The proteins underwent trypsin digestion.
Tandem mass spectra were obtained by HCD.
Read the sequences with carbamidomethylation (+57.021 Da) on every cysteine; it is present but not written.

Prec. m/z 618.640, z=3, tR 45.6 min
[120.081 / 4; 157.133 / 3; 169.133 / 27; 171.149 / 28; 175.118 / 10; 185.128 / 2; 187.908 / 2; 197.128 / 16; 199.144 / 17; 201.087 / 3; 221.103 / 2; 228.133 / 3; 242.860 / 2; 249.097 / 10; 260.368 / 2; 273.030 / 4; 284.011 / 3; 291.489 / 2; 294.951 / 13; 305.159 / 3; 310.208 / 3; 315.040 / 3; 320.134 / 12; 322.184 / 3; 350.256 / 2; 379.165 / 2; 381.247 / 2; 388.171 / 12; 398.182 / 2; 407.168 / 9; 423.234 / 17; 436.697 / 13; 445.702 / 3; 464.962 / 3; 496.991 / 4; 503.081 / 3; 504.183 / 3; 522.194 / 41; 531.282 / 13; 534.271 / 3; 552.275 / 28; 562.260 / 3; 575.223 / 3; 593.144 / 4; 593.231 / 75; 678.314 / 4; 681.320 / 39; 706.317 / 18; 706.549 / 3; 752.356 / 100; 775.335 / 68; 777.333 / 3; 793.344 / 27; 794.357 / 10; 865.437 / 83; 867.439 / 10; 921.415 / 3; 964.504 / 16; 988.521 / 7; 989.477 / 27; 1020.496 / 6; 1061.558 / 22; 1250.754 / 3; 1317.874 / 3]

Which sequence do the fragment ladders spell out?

The neutral mass is 1852.898 Da for the 3+ precursor at m/z 618.640.

y ions read from the C-terminal end; the starting point is water plus a proton (19.018):
y1 175.118: +156.100 = R
y2 322.184: +147.066 = F
y3 423.234: +101.050 = T
y4 552.275: +129.041 = E
y5 681.320: +129.045 = E
y6 752.356: +71.036 = A
y7 865.437: +113.081 = L/I
y8 964.504: +99.067 = V
y9 1061.558: +97.054 = P
Gap from the last y ion to MH+: 792.35 = residues not identified by this step

b ladder as read from the N-terminus, with a proton (1.007) as the base:
b2 249.097: +248.090 = a gap that could be M(+15.99) + T
b3 320.134: +71.037 = A
b4 407.168: +87.034 = S
b5 522.194: +115.026 = D
b6 593.231: +71.037 = A
b7 706.317: +113.086 = L/I
b8 793.344: +87.027 = S
b10 989.477: +196.133 = a gap that could be P + V

These singly charged ions give only part of the sequence: [248.090]ASDALSPVLAEETFR. Mass does not tell L from I, so L stands for either.

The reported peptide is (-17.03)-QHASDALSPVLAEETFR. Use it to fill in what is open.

(-17.03)-QH accounts for the 248.090 gap (calc. 248.091).
Total: 1852.896 Da calculated, 1852.898 Da from the precursor.

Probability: 99%
Fragment assignments: 752.36 (y6); 865.44 (y7); 593.23 (b6); 775.34 (b8-H2O); 522.19 (b5); 681.32 (y5); 552.28 (y4); 793.34 (b8); 989.48 (b10); 169.13 (PV-CO internal); 1061.56 (y9); 706.32 (b7); 423.23 (y3); 197.13 (PV internal); 964.50 (y8); 436.70 (b9-H2O++); 531.28 (y9++); 320.13 (b3); 388.17 (b8-H2O++); 249.10 (b2); 175.12 (y1); 407.17 (b4); 678.31 (a7); 120.08 (Imm-F); 201.09 (AE internal); 534.27 (y4-H2O); 322.18 (y2); 504.18 (b5-H2O); 575.22 (b6-H2O); 445.70 (b9++); 305.16 (y2-NH3); 157.13 (AL-CO internal); 381.25 (PVLA internal); 185.13 (AL internal); 221.10 (a2)